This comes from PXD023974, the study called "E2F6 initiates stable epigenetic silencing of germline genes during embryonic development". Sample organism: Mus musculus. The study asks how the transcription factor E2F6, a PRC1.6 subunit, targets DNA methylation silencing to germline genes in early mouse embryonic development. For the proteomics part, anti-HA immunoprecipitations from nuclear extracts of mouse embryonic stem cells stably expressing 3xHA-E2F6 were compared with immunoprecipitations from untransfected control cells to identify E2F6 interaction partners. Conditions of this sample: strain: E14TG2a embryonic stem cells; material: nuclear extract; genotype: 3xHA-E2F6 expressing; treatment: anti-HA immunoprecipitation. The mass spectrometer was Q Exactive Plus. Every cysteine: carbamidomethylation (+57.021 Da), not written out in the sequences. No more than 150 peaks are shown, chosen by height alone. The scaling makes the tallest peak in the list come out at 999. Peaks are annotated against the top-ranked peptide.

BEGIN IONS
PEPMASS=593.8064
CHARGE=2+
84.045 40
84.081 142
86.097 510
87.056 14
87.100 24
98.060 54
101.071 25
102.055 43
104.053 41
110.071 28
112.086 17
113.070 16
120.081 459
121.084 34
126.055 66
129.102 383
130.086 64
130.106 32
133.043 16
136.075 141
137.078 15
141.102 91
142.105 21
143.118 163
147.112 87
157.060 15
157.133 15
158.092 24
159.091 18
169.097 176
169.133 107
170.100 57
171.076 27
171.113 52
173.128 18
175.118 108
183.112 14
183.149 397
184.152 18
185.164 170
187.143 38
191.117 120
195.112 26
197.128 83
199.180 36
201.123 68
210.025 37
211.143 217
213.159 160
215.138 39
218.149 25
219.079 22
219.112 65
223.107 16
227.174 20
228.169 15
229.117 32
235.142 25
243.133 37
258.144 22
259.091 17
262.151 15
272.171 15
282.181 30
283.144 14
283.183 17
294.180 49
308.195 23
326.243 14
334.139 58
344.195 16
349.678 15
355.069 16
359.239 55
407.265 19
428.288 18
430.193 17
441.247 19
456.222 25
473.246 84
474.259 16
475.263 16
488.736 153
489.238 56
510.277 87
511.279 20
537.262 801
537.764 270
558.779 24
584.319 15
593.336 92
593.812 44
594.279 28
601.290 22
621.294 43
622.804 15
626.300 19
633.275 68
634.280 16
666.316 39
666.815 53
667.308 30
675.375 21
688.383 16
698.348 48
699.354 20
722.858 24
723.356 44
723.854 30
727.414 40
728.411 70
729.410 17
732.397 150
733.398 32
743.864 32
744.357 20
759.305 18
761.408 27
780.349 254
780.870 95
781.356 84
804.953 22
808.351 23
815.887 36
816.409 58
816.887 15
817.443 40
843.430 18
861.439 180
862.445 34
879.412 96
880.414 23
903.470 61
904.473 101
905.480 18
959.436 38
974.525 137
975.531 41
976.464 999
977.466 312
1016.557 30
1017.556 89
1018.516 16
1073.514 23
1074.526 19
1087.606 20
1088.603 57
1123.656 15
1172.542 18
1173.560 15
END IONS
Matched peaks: 976.464 y8; 537.262 y9(2+); 86.097 immonium L/I; 120.081 immonium F; 183.149 a2; 977.466 y8 M+1; 537.764 y9(2+) M+1; 780.349 y6; 211.143 b2; 488.736 y8(2+); 175.118 y1; 169.133 PV-28 internal; 879.412 y7; 781.356 y6 M+1; 473.246 y4; 197.128 PV internal; 633.275 y5; 489.238 y8(2+) M+1; 294.180 PPV internal; 593.812 parent(2+); 959.436 y8-17; 121.084 immonium F M+1; 195.112 PP internal; 456.222 y4-17; 87.100 immonium L/I M+1; 158.092 y1-17; 880.414 y7 M+1; 1073.514 y9; 308.195 b3; 1074.526 y9 M+1; 407.265 b4; 441.247 PPVF internal; 184.152 a2 M+1; 112.086 immonium R-17; 634.280 y5 M+1; 344.195 PVF internal; 133.043 immonium C(cam); 262.151 y2; 87.056 immonium N
Interpretation: LPPVFCPNSR [secure]
Mods: only the fixed ones; Precursor error: +1.5 ppm; Share of listed intensity explained: 51%; Order not fixed by the main ion series: P7-N8